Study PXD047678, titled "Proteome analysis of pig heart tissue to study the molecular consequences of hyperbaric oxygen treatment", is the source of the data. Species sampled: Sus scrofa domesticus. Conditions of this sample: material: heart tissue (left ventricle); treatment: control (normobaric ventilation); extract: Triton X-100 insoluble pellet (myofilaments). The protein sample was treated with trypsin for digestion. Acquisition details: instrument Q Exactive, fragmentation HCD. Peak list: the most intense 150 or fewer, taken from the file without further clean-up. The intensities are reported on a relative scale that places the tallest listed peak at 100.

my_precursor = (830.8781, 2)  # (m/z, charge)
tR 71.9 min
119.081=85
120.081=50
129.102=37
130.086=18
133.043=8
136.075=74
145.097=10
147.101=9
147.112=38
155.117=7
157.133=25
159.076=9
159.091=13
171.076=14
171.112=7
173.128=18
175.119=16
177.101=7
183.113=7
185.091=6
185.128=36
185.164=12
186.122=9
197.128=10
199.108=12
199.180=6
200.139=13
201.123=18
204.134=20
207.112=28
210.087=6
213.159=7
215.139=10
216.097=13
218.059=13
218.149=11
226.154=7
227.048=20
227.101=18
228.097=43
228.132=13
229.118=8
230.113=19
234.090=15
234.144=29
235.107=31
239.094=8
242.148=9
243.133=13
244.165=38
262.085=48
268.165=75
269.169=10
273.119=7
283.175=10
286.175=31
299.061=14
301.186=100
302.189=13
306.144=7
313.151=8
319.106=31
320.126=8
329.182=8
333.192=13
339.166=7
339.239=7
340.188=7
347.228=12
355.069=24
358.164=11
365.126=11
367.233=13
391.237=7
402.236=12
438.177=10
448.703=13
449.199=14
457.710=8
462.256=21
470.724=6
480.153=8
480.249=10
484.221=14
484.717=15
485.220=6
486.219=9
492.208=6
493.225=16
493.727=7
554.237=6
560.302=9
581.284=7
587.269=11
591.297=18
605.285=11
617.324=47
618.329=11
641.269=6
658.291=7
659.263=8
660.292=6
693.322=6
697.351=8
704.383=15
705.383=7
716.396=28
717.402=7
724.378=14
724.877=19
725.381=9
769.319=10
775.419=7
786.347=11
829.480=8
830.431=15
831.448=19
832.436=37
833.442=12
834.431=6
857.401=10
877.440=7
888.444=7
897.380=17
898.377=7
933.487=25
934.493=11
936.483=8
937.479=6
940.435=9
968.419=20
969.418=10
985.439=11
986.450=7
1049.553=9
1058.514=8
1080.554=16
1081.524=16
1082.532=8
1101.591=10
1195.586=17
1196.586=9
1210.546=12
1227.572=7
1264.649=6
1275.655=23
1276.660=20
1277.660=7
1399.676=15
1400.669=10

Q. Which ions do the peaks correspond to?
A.
  120.08 imm(F)
  262.09 b2
  147.11 y1
  129.10 y1-18
  319.11 b3
  234.14 y2
  933.49 y9
  462.26 y4
  130.09 y1-17
  591.30 y5
  1195.59 y11
  1080.55 y10
  1399.68 y13
  234.09 a2
  704.38 y6
  347.23 y3
  934.49 y9 isotope
  1400.67 y13 isotope
  1196.59 y11 isotope
  133.04 imm(C(cam))
  705.38 y6 isotope
  775.42 y7

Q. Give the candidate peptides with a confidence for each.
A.
1) TC(+57.02)GFDFTGALEDISK	confident

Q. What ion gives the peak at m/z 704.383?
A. Ion y6 is the peak at m/z 704.383: the last 6 residues (LEDISK), charge 1+.

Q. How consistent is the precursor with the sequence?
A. By calculation the m/z is 830.8798, which means an error of -2.0 ppm.